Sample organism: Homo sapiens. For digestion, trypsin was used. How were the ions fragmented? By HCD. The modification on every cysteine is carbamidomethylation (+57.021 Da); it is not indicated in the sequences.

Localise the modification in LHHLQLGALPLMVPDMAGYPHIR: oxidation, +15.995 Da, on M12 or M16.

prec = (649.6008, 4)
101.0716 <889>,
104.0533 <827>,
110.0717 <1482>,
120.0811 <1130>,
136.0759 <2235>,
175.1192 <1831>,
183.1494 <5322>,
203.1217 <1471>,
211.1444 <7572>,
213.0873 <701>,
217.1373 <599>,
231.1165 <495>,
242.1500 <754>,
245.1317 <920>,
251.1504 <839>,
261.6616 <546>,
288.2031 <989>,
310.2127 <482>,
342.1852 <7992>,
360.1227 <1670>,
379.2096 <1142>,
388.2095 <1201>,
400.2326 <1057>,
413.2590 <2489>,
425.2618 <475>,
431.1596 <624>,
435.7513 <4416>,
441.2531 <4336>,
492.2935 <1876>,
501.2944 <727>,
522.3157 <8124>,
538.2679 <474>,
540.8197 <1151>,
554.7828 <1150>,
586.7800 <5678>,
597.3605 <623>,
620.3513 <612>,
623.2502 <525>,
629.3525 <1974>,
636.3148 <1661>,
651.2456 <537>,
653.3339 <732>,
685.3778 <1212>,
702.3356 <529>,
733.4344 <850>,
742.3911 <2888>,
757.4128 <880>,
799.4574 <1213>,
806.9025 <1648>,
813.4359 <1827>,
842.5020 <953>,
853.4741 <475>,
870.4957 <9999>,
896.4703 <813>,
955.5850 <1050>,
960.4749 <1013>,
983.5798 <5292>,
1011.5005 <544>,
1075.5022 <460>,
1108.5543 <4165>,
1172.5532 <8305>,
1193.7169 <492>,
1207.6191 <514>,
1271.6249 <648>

M16 fits y10++ at 586.7800, y11++ at 636.3148 and y10+ at 1172.5532; the alternative, M12, fails to. LHHLQLGALPLMVPDM[Oxidation]AGYPHIR, modified at M16.

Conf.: 0.99
Peak identities:
  175.1192 y1+
  288.2031 y2+
  425.2618 y3+
  522.3157 y4+
  261.6616 y4++
  685.3778 y5+
  813.4359 y7+
  960.4749 y8+
  1075.5022 y9+
  1172.5532 y10+
  586.7800 y10++
  1271.6249 y11+
  636.3148 y11++
  806.9025 y14++
  538.2679 y14+++
  251.1504 b2+
  388.2095 b3+
  501.2944 b4+
  629.3525 b5+
  799.4574 b7+
  400.2326 b7++
  870.4957 b8+
  435.7513 b8++
  983.5798 b9+
  492.2935 b9++
  540.8197 b10++
  1193.7169 b11+
  597.3605 b11++
  896.4703 y8-CH4SO+
  1011.5005 y9-CH4SO+
  1108.5543 y10-CH4SO+
  554.7828 y10-CH4SO++
  1207.6191 y11-CH4SO+
  853.4741 b8-NH3+
  842.5020 a8+
  955.5850 a9+
  183.1494 LP-CO internal
  203.1217 MV-CO internal
  211.1444 LP internal
  213.0873 PD internal
  217.1373 LM-CO internal
  231.1165 MV internal
  242.1500 LQ internal
  245.1317 LM internal
  342.1852 PLM internal
  360.1227 PDM[Oxidation] internal
  379.2096 HLQ internal
  431.1596 PDM[Oxidation]A internal
  441.2531 PLMV internal
  651.2456 PDM[Oxidation]AGY internal
  653.3339 PLMVPD internal
  101.0716 immonium Q
  104.0533 immonium M
  110.0717 immonium H
  136.0759 immonium Y